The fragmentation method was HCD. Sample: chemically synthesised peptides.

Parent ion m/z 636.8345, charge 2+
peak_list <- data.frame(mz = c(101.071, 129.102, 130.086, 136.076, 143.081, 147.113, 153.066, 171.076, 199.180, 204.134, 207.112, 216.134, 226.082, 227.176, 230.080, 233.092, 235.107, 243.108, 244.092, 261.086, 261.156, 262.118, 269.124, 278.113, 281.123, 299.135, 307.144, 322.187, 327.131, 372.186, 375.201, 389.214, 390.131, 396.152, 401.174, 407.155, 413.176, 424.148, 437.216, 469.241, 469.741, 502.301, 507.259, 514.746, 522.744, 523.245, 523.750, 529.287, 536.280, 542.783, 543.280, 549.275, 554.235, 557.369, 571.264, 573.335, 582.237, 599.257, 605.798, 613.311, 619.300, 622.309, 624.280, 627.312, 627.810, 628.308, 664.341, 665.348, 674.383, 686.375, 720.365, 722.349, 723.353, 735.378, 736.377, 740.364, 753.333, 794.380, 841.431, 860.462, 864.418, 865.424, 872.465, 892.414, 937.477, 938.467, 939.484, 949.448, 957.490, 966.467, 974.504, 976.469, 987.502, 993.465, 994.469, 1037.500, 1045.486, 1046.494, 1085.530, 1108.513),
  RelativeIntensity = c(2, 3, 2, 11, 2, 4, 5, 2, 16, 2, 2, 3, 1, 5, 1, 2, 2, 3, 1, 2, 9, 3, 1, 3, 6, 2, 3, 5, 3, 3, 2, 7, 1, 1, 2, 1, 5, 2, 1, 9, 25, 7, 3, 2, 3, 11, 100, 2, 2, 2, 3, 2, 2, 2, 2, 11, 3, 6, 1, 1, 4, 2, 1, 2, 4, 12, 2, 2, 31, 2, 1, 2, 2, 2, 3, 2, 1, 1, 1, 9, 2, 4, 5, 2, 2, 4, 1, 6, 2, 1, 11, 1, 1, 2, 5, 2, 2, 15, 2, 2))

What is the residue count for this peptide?
Number of residues: 12.

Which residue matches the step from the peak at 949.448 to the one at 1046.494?
Between the peaks lies a gap of 97.046, matching proline (P), for which the residue mass is 97.053.

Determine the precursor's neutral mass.
It comes to 1271.654 Da, via (m/z − 1.00728) × 2.

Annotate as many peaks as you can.
  147.113 y1+ +K
  307.144 y2+ +C[+57.0215]
  507.259 y4+ +TV
  720.365 y6+ +NV
  892.414 y8+ +GD
  949.448 y9+ +G
  1046.494 y10+ +P
  523.750 y10++
  227.176 b2+ +LI
  129.102 y1-H2O+
  130.086 y1-NH3+
  514.746 y10-H2O++
  199.180 a2+
  327.131 internal-PGGD

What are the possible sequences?
LIPGGDNVTVC[+57.0215]K, 0.99

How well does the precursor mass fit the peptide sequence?
The m/z should be 636.8345 in theory, so the error is +0.1 ppm.

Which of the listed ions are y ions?
y1, y2, y4, y6, y8, y9 and y10.

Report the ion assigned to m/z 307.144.
At m/z 307.144 the ion is y2+, which denotes the last 2 residues (CK), charge 1+.

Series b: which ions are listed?
b2.